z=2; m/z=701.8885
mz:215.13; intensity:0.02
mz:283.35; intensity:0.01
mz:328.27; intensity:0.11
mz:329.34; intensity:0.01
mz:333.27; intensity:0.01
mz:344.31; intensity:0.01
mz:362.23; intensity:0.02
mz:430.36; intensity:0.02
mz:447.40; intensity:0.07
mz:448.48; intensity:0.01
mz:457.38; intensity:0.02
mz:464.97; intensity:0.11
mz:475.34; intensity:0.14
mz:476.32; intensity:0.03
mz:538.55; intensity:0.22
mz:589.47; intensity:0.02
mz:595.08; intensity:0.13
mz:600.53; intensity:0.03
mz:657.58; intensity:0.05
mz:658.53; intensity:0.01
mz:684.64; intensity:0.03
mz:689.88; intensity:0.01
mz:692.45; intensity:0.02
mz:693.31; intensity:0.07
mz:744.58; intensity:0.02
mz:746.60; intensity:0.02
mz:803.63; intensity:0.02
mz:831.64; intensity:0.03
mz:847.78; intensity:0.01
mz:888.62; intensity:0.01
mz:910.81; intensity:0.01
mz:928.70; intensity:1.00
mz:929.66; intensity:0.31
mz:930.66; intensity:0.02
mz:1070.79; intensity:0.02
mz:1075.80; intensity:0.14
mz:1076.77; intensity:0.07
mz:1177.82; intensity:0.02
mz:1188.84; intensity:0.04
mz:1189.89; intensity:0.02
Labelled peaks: 600.53 y6, 657.58 y7 +G, 744.58 y8 +S, 831.64 y9 +S, 928.70 y10 +P, 464.97 y10++, 1075.80 y11 +F, 538.55 y11++, 1188.84 y12 +L, 595.08 y12++, 328.27 b3 +TLL, 475.34 b4 +F, 746.60 b7 +PSS, 803.63 b8 +G, 1070.79 b11 +PGL, 447.40 a4, 693.31 precursor-H2O++, 476.32 b4 13C, 658.53 y7 13C, 929.66 y10 13C, 1076.77 y11 13C, 1189.89 y12 13C
Proposed peptide: TLLFPSSGPGLTGR, 99%
Molecular formula: C63H103N17O19
Monoisotopic mass: 1401.7616 Da
Precursor mass error: +0.6 ppm
Explained intensity: 90%
Neutral mass: 1401.762 Da
Order not shown by the fragments: T1-L2, P9-L11, T12-R14

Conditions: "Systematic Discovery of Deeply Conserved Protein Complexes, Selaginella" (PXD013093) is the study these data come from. Organism(s): Selaginella moellendorffii. Conditions of this sample: run type: fraction series; material: green tissue; extract: native protein extract, size exclusion chromatography; fraction: SEC fraction 12. The protease here was trypsin. Which instrument? Orbitrap Fusion Lumos. Fragment tolerance: 0.5 m/z.